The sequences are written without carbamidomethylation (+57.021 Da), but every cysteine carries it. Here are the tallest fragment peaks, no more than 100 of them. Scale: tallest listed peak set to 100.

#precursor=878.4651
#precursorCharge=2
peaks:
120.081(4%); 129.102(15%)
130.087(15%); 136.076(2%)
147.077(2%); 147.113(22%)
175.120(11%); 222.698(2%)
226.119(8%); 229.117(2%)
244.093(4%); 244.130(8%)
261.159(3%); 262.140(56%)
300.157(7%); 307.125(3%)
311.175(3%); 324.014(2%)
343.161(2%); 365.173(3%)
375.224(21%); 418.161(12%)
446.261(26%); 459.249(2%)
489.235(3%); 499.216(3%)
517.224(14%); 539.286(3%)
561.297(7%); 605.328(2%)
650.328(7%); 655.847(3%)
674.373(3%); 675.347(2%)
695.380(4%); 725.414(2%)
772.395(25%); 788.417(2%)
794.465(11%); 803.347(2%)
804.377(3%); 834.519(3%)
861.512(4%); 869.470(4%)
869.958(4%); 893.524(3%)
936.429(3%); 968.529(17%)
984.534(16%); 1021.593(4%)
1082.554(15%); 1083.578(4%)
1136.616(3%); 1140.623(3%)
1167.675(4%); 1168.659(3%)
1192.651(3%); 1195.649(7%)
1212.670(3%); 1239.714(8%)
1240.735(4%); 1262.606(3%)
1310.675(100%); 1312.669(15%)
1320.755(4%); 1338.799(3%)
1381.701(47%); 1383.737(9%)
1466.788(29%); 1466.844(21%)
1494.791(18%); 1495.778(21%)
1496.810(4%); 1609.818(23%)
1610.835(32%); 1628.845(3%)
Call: SSDQVVRPVNLDALDK [secure, 99%]
Chemical formula: C74H126N22O27
Monoisotopic mass: 1754.9163 Da
Backbone bonds with an ion: 12 of 15
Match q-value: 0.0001
Measured neutral mass: 1754.916 Da
Labelled peaks: y1-H2O 129.102 | y1-NH3 130.087 | a2 147.077 | y1 147.113 | internal LD 229.117 | internal DQ 244.093 | y2-H2O 244.130 | y2 262.140 | internal LDA 300.157 | internal PVN 311.175 | internal DQV 343.161 | y3 375.224 | b4 418.161 | y4 446.261 | b5-H2O 499.216 | b5 517.224 | internal PVNLD 539.286 | y5 561.297 | b12++ 655.847 | y6 674.373 | y13-NH3++ 725.414 | b7 772.395 | y7 788.417 | parent-H2O++ 869.470 | parent-NH3++ 869.958 | b9 968.529 | y9 984.534 | b10 1082.554 | y10 1140.623 | b11 1195.649 | y11 1239.714 | b12 1310.675 | y12-H2O 1320.755 | y12 1338.799 | b13 1381.701 | y13 1466.844 | b14 1494.791 | b15 1609.818

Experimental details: Organisms in this study: Spodoptera frugiperda and Trichoplusia ni. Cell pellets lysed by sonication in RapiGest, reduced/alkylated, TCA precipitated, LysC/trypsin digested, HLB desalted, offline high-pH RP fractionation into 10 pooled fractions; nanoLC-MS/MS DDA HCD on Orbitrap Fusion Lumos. The sample: strain: High Five; material: cells; extract: tryptic peptides, high pH reversed-phase prefractionated; method: MaxQuant Andromeda peak list, HCD FTMS. The digesting enzyme was trypsin. Fragment peaks have been charge-reduced to 1+ wherever their charge could be determined.